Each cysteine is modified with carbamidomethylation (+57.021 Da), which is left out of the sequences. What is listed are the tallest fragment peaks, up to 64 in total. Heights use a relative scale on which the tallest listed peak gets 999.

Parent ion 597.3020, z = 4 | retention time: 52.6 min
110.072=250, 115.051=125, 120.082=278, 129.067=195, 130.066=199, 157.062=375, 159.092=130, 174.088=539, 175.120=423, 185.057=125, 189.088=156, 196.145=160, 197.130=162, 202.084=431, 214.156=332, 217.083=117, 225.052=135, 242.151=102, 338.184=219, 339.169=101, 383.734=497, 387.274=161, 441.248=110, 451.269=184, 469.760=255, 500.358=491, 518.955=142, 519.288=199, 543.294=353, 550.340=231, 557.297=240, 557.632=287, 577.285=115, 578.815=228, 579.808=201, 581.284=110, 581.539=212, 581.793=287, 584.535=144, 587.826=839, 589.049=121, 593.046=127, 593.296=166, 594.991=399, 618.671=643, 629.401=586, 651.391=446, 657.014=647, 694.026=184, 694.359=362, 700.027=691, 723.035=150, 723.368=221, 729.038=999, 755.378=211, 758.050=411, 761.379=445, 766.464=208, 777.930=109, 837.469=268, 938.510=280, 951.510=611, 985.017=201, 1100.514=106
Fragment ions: immonium H 110.072, immonium F 120.082, a2 174.088, y1 175.120, b2-NH3 185.057, int. SE-CO 189.088, b2 202.084, int. SE 217.083, y6++ 383.734, y3 387.274, y7++ 441.248, y8++ 469.760, y4 500.358, y13+++ 518.955, y13+++ isotope 519.288, y9++ 543.294, y14+++ 557.297, y14+++ isotope 557.632, y10++ 578.815, precursor-NH3++++ 593.046, precursor-NH3++++ isotope 593.296, y15+++ 594.991, y16+++ 618.671, y5 629.401, y17+++ 657.014, y18+++ 700.027, y19+++ 729.038, y20+++ 758.050, y6 766.464, y13++ 777.930, y8 938.510, y17++ 985.017
ID: NSSEDALDRELAFGDHELVIR (secure, 99%)
Modified residues: none | Chemical formula: C101H160N30O37 | Precursor mass error: +9.6 ppm | Intensity explained: 58% | Bond coverage: 17 of 20 | Species: Homo sapiens | Precursor neutral mass: 2385.179 Da | Stretches of unproven order: R9-L11, V19-I20

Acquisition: Source species: Homo sapiens. The data were collected using HCD fragmentation.